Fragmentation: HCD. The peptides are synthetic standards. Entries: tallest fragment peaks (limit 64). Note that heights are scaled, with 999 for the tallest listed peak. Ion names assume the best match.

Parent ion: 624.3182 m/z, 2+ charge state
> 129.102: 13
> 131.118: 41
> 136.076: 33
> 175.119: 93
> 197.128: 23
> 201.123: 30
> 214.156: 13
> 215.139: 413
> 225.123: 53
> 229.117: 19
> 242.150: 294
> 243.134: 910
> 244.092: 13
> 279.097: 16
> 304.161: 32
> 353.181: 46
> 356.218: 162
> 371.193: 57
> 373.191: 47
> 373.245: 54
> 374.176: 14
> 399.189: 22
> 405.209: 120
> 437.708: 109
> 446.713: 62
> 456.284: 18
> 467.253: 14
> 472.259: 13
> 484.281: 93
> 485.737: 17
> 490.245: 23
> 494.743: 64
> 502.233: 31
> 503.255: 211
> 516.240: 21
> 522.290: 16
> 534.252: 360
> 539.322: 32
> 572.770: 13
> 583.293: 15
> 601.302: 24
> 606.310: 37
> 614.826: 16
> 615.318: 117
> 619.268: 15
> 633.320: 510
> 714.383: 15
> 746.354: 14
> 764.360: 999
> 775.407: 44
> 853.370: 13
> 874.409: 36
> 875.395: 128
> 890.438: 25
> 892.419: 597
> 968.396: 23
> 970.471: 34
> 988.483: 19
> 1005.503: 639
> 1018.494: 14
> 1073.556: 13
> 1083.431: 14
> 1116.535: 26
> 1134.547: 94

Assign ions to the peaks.
175.119 → y1
304.161 → y2
405.209 → y3
534.252 → y4
633.320 → y5
764.360 → y6
892.419 → y7
446.713 → y7^2+
1005.503 → y8
503.255 → y8^2+
1134.547 → y9
243.134 → b2
356.218 → b3
484.281 → b4
615.318 → b5
714.383 → b6
516.240 → y4-H2O
746.354 → y6-H2O
874.409 → y7-H2O
875.395 → y7-NH3
437.708 → y7-H2O^2+
988.483 → y8-NH3
494.743 → y8-NH3^2+
1116.535 → y9-H2O
225.123 → b2-H2O
467.253 → b4-NH3
215.139 → a2
456.284 → a4
201.123 → int(VE-CO)
214.156 → int(LQ-CO)
229.117 → int(VE)
242.150 → int(LQ)
353.181 → int(ELQ-H2O)
371.193 → int(ELQ)
373.191 → int(LQM)
472.259 → int(LQMV)
502.233 → int(ELQM)

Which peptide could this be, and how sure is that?
LELQMVETER
Conf.: 99%

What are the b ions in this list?
b2, b3, b4, b5 and b6.

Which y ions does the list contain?
y1, y2, y3, y4, y5, y6, y7, y8 and y9.